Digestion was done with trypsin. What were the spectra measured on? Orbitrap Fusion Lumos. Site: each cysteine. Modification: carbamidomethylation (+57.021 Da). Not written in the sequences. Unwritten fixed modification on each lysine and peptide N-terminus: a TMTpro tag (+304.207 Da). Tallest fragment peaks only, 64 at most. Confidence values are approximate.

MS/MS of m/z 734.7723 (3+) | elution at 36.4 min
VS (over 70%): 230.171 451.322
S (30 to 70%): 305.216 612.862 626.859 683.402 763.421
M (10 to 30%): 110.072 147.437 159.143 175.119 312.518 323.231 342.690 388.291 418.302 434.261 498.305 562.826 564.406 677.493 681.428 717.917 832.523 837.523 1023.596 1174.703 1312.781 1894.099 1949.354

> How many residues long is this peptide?
It contains 10 residues.

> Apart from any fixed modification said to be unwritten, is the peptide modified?
The answer is no.

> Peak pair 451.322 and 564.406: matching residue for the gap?
The step is 113.084; leucine or isoleucine (L/I) has residue mass 113.084 and matches it.

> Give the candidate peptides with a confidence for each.
EKEEQICLLK (confident, 99%)

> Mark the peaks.
305.216  tag ion
434.261  b1
451.322  y1
498.305  b3(2+)
562.826  b4(2+)
564.406  y2
626.859  b5(2+)
677.493  y3
683.402  b6(2+)
763.421  b7(2+)
837.523  y4

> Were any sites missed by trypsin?
1 skipped, after K2.